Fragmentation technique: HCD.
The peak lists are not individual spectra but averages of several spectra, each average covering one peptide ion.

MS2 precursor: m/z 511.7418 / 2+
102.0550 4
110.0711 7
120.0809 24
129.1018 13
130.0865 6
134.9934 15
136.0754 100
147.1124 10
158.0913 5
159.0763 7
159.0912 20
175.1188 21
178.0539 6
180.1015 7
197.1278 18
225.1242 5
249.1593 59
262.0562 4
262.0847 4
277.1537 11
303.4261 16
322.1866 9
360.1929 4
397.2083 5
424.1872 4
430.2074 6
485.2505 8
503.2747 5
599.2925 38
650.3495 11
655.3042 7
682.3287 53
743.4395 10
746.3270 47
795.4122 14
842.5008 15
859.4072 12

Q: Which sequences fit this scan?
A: YLM(ox)NYFR
Assignment confidence: firm
Next best: none found

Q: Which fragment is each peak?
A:
- 120.0809: Imm-F
- 136.0754: Imm-Y
- 158.0913: y1-NH3+
- 175.1188: y1+
- 249.1593: a2+
- 262.0847: int M(ox)N
- 277.1537: b2+
- 322.1866: y2+
- 360.1929: b3-CH4SO+
- 424.1872: b3+
- 430.2074: y6++
- 485.2505: y3+
- 599.2925: y4+
- 682.3287: y5-CH4SO+
- 746.3270: y5+
- 795.4122: y6-CH4SO+
- 859.4072: y6+

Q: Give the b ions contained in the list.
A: b2 and b3.

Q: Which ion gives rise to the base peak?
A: mz=136.0754; ion=Imm-Y; description=the immonium ion of tyrosine